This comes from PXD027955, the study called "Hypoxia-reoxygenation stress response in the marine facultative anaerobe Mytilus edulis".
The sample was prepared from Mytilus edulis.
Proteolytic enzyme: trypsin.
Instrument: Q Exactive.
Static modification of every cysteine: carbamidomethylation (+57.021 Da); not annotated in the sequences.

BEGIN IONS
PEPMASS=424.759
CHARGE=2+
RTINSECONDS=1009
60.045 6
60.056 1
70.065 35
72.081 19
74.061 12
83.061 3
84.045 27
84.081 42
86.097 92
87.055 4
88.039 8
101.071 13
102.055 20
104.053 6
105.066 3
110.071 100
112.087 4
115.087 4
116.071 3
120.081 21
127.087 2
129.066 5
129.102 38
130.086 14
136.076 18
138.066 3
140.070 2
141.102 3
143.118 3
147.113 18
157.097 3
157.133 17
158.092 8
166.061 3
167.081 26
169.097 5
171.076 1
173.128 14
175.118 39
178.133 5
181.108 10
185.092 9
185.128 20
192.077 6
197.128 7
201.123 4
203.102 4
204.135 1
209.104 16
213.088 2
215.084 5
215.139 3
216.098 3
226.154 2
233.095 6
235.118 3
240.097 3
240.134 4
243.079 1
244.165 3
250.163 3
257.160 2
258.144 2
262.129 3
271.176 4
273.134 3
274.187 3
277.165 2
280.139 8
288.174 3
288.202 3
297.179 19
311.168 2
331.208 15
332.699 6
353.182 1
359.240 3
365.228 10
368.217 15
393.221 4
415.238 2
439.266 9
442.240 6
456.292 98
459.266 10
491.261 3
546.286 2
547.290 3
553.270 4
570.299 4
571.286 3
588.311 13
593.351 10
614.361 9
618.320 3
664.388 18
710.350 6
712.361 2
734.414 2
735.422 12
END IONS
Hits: {"IAAHPALR": "99%"}
Modified residues: none; Chemical formula: C38H65N13O9; Intensity explained: 53%; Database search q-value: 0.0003; Residues the ladder does not order: none
Fragment assignments: 110.07 (H immonium), 456.29 (y4), 86.10 (L/I immonium), 175.12 (y1), 70.07 (P immonium), 185.13 (b2), 297.18 (y5++), 664.39 (y6), 157.13 (a2), 209.10 (int AH), 368.22 (y7++), 735.42 (y7), 181.11 (int AH-CO), 593.35 (y5), 365.23 (a4), 439.27 (y4-NH3), 280.14 (int AAH), 158.09 (y1-NH3), 332.70 (y6++), 169.10 (int PA), 393.22 (b4), 112.09 (R-NH3 immonium), 271.18 (y2-NH3), 235.12 (int HP), 141.10 (int PA-CO), 359.24 (y3), 288.20 (y2)